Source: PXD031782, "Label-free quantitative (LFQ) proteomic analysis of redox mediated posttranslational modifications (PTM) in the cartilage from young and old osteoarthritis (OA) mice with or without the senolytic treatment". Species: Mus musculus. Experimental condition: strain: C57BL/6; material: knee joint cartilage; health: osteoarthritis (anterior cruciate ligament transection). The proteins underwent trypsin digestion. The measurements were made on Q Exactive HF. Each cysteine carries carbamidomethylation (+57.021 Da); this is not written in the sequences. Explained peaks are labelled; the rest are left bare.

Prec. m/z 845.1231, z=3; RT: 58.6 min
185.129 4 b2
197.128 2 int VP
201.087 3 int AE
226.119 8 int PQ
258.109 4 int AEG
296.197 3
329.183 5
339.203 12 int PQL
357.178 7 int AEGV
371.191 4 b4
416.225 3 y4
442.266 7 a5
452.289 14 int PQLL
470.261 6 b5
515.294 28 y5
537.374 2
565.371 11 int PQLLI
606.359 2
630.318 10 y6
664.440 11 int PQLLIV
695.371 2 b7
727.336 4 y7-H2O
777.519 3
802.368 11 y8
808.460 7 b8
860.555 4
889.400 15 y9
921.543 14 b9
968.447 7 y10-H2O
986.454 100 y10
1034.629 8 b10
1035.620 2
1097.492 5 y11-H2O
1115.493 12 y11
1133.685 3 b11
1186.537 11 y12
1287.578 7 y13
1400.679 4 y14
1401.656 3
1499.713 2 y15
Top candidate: IAEGVPQLLIVLTAEPSGDDVRGPS
How sure: 99%
PTMs: none
Monoisotopic mass: 2532.3435 Da
Precursor error: +1.6 ppm
Cleavages seen: 17 of 24
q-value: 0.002
From protein: Collagen alpha-3(VI) chain (Col6a3, E9PWQ3)
Position in protein: 1125-1149
Precursor neutral mass: 2532.347 Da
Termini: one end was not made by the enzyme